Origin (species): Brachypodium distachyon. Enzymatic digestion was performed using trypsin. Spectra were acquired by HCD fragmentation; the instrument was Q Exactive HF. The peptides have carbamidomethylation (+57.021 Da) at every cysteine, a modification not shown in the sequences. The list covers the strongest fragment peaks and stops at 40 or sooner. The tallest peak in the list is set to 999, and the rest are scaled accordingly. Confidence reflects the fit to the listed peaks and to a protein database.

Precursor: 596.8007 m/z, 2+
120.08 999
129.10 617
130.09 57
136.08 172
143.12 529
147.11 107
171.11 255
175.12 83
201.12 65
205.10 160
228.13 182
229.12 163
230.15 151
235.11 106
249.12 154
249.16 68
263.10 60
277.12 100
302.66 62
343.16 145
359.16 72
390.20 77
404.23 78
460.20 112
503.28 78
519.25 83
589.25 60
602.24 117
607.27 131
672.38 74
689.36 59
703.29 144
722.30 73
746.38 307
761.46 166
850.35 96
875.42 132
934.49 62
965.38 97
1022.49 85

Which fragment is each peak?
m/z 175.12: y1
m/z 404.23: y4
m/z 519.25: y5
m/z 689.36: y7
m/z 746.38: y8
m/z 875.42: y9
m/z 1022.49: y10
m/z 171.11: b2
m/z 143.12: a2
m/z 201.12: int(LD-CO)
m/z 228.13: int(GGL)
m/z 229.12: int(LD)
m/z 249.12: int(FE-CO)
m/z 277.12: int(FE)
m/z 343.16: int(GGLD)
m/z 390.20: int(IFE)
m/z 120.08: imm(F)

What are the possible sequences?
GIFEGGLDATGR
Confidence: 99%
Alternative assignments: -

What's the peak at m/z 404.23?
m/z 404.23 represents y4, namely the last 4 residues (ATGR), charge 1+.

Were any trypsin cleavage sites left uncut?
The peptide contains none.

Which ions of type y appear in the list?
y1, y4, y5, y7, y8, y9 and y10.

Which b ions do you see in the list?
b2.